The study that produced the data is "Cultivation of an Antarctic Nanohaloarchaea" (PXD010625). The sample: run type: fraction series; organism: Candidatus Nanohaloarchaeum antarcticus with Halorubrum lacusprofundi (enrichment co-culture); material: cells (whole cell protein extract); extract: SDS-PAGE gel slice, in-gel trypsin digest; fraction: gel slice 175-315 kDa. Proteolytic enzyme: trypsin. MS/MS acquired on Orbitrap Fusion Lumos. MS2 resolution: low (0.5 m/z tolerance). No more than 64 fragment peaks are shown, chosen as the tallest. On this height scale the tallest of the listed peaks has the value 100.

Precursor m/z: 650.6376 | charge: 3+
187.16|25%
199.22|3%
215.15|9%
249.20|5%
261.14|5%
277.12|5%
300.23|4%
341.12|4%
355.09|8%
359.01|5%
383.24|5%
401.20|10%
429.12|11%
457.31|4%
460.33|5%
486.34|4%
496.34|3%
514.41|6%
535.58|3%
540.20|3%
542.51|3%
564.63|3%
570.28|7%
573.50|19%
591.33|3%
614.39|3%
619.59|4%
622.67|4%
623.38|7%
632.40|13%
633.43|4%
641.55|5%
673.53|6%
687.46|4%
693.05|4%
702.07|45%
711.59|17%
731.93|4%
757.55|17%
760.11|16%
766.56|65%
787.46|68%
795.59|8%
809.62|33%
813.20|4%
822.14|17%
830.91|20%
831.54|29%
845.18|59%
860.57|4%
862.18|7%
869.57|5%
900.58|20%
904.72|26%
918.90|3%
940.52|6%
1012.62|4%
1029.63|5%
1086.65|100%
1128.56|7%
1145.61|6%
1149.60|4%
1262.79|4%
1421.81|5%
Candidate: AAFEEGTVPWTEGDERR - 99%
PTMs: none | Molecular formula: C84H124N24O30 | Calculated monoisotopic mass: 1948.8915 Da | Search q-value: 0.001
Peak annotations:
460.33,y3+
632.40,y5+
1145.61,y9+
573.50,y9++
673.53,y11++
702.07,y12++
766.56,y13++
830.91,y14++
904.72,y15++
757.55,y13-H2O++
822.14,y14-H2O++
401.20,b4-H2O+
787.46,b8-H2O+
633.43,y5+ iso1